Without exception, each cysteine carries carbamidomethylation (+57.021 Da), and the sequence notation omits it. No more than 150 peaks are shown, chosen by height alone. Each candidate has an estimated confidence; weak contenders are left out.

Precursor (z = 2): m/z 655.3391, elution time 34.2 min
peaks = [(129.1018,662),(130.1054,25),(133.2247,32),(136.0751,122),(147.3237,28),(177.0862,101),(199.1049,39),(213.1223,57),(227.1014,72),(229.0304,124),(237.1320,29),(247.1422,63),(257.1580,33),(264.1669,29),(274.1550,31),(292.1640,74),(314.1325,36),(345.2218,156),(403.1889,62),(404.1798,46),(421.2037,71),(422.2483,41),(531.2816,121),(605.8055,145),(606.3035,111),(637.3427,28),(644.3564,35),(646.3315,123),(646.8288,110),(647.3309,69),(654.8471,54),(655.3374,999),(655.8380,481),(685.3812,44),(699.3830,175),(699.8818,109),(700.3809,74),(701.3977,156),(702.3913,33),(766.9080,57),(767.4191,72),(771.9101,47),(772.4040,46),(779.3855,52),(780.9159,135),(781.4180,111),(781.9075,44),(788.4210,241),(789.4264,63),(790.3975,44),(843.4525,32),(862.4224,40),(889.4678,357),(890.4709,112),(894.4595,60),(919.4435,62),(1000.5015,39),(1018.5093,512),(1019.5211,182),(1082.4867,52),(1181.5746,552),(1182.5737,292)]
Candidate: KYETSGIGEARV
ID confidence: 0.99
Lower-ranked matches: -
Modified residues: none; Elemental formula: C56H92N16O20; Precursor mass error: -2.8 ppm; Share of listed intensity explained: 64%; Cleavages seen: 7 of 11; Protein match: Syntaxin-binding protein 1 (STXBP1, P61764); Position in protein: 265-276; Protein's organism: Homo sapiens; Neutral mass: 1308.664 Da; Order not shown by the fragments: G6-I7, G8-E9, A10-V12
Fragment matches:
- 136.0751: immonium Y
- 257.1580: y2-NH3
- 264.1669: a2
- 274.1550: b2-H2O
- 292.1640: b2
- 345.2218: y3
- 403.1889: b3-H2O
- 404.1798: b3-NH3
- 421.2037: b3
- 531.2816: y5
- 646.3315: precursor-H2O++
- 646.8288: precursor-H2O++ isotope
- 647.3309: precursor-H2O++ 2nd isotope
- 655.3374: precursor++
- 655.8380: precursor++ isotope
- 701.3977: y7
- 779.3855: b7
- 788.4210: y8
- 789.4264: y8 isotope
- 889.4678: y9
- 890.4709: y9 isotope
- 1000.5015: y10-H2O
- 1018.5093: y10
- 1019.5211: y10 isotope
- 1181.5746: y11
- 1182.5737: y11 isotope

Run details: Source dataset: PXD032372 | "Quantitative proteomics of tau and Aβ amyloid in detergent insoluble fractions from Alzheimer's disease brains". Species: Homo sapiens. Sample details: material: frontal cortex; clinical group: Alzheimer's disease. The enzyme used for digestion was Lys-N. Fragmentation: HCD; instrument: Orbitrap Eclipse.